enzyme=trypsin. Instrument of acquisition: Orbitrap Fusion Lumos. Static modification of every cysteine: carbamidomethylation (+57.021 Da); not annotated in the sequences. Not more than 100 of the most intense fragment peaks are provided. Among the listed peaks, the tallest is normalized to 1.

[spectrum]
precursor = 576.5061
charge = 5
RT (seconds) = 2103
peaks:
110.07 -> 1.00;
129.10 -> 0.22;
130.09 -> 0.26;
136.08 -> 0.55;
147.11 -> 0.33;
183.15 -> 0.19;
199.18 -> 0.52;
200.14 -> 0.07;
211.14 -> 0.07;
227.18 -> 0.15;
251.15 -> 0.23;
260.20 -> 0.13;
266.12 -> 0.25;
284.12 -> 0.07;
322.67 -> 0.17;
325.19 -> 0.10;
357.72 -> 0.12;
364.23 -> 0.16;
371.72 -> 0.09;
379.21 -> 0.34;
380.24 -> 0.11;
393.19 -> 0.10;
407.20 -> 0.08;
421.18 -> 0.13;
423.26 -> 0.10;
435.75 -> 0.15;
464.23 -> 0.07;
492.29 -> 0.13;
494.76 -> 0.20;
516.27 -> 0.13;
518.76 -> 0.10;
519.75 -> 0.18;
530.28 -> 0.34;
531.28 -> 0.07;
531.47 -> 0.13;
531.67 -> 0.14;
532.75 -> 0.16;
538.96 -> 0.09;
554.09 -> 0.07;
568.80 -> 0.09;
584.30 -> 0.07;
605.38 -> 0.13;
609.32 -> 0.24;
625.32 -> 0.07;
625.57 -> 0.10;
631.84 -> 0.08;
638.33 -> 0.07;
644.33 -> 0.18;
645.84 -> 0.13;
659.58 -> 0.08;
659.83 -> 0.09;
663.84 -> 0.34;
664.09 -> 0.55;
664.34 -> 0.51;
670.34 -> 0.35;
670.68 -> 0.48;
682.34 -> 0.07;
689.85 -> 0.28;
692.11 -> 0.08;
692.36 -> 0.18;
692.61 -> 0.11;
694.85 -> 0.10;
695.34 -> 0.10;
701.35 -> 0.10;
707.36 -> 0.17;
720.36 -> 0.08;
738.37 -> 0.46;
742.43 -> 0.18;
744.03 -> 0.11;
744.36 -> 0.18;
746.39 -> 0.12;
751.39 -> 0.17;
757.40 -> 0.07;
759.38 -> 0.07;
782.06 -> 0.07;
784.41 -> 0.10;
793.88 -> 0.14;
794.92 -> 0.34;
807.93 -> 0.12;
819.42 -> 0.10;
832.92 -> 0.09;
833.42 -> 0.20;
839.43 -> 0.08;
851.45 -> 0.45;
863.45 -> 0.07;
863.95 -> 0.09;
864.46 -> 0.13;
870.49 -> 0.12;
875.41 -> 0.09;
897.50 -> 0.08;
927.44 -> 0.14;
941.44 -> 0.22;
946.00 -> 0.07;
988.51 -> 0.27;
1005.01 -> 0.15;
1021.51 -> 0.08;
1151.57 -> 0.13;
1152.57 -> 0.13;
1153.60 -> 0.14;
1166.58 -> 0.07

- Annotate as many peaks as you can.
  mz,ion
110.07,imm. H
129.10,y1-18
130.09,y1-17
136.08,imm. Y
147.11,y1
183.15,int(PI-28)
199.18,a2
211.14,int(PI)
227.18,b2
251.15,int(LH)
260.20,y2
266.12,int(HQ)
284.12,int(PAD)
325.19,int(PIN)
364.23,b3
371.72,b6(2+)
379.21,int(LHQ)
421.18,int(PADH)
423.26,y3
435.75,b7(2+)
492.29,b4
494.76,y8(2+)
516.27,int(HQIH)
530.28,y13(3+)
531.28,y22(5+)
531.47,y22(5+) 13C
531.67,y22(5+) 13C2
538.96,b14(3+)
568.80,b10-17(2+)
605.38,b5
609.32,y5
645.84,b11(2+)
670.34,y17(3+)
670.68,y17(3+) 13C
689.85,y11(2+)
720.36,y6-18
738.37,y6
742.43,b6
746.39,y12(2+)
757.40,b19(3+)
794.92,y13(2+)
807.93,b14(2+)
819.42,b21(3+)
851.45,y7
863.45,y14(2+)
863.95,y14(2+) 13C
864.46,b15(2+)
870.49,b7
946.00,b16(2+)
988.51,y8
1005.01,y17(2+)
1151.57,y9
1152.57,y9 13C

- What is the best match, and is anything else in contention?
  ILHQIHQPADHPINIYHLEGEYLK
Confidence: 99%